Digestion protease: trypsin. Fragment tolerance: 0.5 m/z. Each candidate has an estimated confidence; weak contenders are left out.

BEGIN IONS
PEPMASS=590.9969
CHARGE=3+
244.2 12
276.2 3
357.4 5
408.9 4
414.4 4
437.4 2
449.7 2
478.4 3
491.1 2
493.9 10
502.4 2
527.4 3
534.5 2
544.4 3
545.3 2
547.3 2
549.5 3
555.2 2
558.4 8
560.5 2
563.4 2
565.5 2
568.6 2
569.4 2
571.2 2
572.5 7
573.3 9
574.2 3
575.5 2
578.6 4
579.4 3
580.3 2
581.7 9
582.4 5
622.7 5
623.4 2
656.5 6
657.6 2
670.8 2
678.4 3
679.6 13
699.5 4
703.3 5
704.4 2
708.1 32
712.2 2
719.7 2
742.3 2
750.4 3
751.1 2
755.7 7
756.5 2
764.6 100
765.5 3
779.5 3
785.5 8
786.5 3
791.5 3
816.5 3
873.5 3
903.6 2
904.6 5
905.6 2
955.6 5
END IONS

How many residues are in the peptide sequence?
16 residues long.

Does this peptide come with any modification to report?
No, none.

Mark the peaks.
244.2: y2; 357.4: y3; 414.4: y4; 527.4: y5; 656.5: y6; 785.5: y7; 955.6: y9; 478.4: y9(2+); 703.3: b6; 816.5: b7; 873.5: b8; 437.4: b8(2+); 493.9: b9(2+); 558.4: b10(2+); 679.6: b12(2+); 708.1: b13(2+); 764.6: b14(2+); 657.6: y6 isotope; 704.4: b6 isotope; 786.5: y7 isotope

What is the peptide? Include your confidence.
RPFTSNIGLEELGIPK, near certain, 99%

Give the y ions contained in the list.
y2, y3, y4, y5, y6, y7 and y9.